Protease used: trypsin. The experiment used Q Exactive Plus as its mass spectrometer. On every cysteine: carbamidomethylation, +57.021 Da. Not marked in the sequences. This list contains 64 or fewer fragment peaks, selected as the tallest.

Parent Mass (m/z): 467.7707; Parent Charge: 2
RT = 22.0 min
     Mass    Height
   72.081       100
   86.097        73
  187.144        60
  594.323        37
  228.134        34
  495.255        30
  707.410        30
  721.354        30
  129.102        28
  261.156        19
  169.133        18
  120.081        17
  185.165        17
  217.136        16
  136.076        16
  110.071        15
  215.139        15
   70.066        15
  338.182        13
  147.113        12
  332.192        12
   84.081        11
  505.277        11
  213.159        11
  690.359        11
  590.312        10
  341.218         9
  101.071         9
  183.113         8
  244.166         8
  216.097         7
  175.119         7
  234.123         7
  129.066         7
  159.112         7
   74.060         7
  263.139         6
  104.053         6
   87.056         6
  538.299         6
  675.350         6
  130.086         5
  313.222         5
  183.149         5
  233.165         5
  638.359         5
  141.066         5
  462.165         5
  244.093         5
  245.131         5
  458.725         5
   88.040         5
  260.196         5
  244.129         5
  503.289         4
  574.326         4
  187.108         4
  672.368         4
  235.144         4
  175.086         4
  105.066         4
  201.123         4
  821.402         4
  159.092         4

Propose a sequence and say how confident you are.
AGVLVYANK, probability 99%

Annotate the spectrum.
72.081 immonium V, 84.081 immonium K-NH3, 86.097 immonium L/I, 87.056 immonium N, 101.071 a2, 129.066 b2, 129.102 y1-H2O, 130.086 y1-NH3, 136.076 immonium Y, 147.113 y1, 185.165 internal VL-CO, 213.159 internal VL, 228.134 b3, 235.144 internal VY-CO, 244.129 y2-NH3, 261.156 y2, 263.139 internal VY, 313.222 a4, 332.192 y3, 341.218 b4, 495.255 y4, 594.323 y5, 707.410 y6

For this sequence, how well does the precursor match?
The calculated m/z comes out at 467.7715, for an error of -1.6 ppm.

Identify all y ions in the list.
y1, y2, y3, y4, y5 and y6.